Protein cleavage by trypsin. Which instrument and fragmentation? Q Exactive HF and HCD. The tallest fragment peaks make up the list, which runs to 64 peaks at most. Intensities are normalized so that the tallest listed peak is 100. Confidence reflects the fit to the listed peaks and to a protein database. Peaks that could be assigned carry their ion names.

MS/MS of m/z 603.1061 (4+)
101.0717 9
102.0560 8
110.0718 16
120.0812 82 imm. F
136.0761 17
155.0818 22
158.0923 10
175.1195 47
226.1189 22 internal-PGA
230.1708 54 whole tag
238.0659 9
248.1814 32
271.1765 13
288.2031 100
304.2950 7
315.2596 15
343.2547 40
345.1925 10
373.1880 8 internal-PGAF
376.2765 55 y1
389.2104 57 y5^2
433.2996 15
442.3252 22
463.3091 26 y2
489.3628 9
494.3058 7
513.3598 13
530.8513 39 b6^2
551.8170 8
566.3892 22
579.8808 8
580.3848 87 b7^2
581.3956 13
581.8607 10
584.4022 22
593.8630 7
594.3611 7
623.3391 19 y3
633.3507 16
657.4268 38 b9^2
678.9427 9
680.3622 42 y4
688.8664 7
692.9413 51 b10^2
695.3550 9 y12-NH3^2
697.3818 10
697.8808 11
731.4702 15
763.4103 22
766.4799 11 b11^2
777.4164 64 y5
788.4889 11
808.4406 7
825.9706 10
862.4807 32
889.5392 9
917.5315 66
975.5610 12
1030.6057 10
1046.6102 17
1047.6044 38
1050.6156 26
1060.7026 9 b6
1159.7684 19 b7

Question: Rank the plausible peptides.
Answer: (+229.16)-K(+229.16)GVLFGVPGAFTPGC(+57.02)SK(+229.16)
Estimated probability: 99%
Could also be: n/a

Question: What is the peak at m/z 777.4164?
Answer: At m/z 777.4164: y5, corresponding to the last 5 residues (PGCSK), charge 1+.

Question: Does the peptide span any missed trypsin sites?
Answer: The missed-cleavage count is 1, with no cut after K1.